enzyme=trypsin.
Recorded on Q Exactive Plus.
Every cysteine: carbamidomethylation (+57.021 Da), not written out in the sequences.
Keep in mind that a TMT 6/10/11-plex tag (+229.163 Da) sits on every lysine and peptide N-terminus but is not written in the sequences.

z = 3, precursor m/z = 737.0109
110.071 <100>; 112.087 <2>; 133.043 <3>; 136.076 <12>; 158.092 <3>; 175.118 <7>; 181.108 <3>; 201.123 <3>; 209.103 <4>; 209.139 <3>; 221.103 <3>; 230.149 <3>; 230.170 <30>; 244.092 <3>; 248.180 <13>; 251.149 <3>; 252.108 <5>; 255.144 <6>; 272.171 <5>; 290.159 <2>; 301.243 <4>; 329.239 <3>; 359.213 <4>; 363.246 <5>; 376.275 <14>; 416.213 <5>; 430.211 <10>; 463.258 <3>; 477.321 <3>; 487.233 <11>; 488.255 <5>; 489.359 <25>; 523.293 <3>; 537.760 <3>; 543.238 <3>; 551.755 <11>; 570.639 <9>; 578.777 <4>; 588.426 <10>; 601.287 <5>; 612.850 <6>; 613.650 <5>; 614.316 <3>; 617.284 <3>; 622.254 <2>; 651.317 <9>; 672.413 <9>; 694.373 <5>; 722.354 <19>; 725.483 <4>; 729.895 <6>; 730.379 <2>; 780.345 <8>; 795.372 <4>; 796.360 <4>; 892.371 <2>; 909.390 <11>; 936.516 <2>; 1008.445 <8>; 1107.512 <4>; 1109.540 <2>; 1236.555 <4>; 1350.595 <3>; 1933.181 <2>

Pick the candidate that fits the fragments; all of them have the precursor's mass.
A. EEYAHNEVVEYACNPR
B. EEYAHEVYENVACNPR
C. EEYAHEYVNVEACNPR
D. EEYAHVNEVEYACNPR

Choice A (EEYAHNEVVEYACNPR).

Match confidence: near certain
Fragment assignments:
m/z 110.07: imm. H
m/z 112.09: imm. R-NH3
m/z 133.04: imm. C(cam)
m/z 136.08: imm. Y
m/z 158.09: y1-NH3
m/z 175.12: y1
m/z 181.11: internal AH-CO
m/z 209.10: internal AH
m/z 230.17: whole tag
m/z 244.09: internal NE
m/z 252.11: internal HN
m/z 255.14: y2-NH3
m/z 272.17: y2
m/z 359.21: b1
m/z 430.21: b5²⁺
m/z 487.23: b6²⁺
m/z 488.26: b2
m/z 543.24: b7-NH3²⁺
m/z 551.76: b7²⁺
m/z 601.29: b8²⁺
m/z 617.28: y5
m/z 651.32: b3
m/z 722.35: b4
m/z 780.35: y6
m/z 892.37: y7-NH3
m/z 909.39: y7
m/z 1008.45: y8
m/z 1107.51: y9
m/z 1236.56: y10
m/z 1350.60: y11